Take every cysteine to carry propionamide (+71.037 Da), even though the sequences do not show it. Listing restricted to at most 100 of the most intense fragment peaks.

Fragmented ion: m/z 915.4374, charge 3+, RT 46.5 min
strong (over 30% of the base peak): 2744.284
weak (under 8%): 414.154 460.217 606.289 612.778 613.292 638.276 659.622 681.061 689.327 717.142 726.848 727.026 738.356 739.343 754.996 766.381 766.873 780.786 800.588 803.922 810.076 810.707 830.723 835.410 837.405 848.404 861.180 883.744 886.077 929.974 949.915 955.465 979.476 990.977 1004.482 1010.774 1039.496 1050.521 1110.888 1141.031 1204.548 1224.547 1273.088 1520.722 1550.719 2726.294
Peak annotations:
612.778: b10 2+
766.381: b7
837.405: y7
979.476: y9
1039.496: b19 2+
1050.521: b9
1224.547: b10
1520.722: y14
1550.719: b13
2744.284: prec
Best candidate: TVHQNSVFHCPTQSQAAVAESFER
P(correct): 90%
Chemical formula: C117H178N36O39S
Error: +4.8 ppm
Matched intensity: 65%
Protein: Kynurenine--oxoglutarate transaminase 1 (KYAT1, Q16773)
Precursor neutral mass: 2743.290 Da

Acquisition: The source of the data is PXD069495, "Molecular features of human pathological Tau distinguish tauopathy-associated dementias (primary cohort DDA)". This sample is of Homo sapiens origin. The sample: material: cerebral cortex; clinical group: chronic traumatic encephalopathy; extract: sarkosyl-insoluble fraction. Digestion: trypsin. Measured on timsTOF Pro.